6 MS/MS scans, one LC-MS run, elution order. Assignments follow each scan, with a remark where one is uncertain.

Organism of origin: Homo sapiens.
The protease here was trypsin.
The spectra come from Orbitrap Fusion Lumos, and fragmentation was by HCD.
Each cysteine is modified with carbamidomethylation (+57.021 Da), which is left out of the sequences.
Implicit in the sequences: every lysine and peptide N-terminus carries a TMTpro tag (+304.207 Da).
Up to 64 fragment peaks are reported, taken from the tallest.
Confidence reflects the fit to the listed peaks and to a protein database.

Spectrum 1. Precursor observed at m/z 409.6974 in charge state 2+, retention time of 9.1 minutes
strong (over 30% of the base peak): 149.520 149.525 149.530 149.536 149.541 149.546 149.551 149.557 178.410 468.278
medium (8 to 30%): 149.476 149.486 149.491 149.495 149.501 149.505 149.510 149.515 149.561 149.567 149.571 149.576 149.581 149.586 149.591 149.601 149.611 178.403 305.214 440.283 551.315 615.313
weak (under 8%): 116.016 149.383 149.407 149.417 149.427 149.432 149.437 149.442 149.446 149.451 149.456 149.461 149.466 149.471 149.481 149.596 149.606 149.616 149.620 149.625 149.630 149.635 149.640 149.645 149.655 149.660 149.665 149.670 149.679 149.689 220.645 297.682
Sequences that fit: unassigned

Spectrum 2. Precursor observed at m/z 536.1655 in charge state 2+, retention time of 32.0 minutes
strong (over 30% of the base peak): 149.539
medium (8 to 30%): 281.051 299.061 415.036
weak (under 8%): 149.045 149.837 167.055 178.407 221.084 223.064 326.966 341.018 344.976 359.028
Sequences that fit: unassigned

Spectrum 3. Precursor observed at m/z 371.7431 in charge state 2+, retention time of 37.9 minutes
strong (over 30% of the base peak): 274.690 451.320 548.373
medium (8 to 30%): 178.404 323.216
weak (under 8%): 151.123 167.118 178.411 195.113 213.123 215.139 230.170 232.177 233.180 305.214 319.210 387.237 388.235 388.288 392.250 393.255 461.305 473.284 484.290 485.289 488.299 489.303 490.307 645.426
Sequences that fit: no confident match

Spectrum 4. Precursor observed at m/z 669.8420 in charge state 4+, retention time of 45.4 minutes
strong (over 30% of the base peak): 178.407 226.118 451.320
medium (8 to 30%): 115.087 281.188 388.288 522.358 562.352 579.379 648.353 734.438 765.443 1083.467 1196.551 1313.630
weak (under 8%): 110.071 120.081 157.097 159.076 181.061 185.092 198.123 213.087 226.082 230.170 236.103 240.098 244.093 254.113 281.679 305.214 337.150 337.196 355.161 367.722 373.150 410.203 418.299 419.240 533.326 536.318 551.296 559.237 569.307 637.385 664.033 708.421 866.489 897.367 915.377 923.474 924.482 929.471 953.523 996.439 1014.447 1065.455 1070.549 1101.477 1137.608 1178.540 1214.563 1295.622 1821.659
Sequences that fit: none found

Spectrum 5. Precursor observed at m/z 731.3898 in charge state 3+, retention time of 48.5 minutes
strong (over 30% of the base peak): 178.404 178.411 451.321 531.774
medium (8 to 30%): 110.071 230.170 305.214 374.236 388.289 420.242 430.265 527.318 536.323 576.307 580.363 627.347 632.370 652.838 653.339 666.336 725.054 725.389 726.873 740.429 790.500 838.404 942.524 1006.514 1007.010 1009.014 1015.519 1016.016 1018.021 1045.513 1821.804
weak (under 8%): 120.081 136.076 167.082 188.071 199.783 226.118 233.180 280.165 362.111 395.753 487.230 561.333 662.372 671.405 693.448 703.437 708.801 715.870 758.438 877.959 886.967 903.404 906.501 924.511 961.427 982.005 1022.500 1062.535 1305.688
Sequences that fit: no confident match

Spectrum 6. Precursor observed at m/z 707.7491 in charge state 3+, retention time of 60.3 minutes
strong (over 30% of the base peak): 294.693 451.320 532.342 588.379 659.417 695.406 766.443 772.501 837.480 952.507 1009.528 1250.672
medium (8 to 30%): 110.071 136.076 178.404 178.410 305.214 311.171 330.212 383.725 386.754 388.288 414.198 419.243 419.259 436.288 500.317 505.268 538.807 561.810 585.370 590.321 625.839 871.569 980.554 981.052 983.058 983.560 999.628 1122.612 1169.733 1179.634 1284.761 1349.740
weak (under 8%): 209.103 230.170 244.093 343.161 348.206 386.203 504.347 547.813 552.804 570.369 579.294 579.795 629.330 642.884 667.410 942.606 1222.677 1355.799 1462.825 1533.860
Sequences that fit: no peptide assigned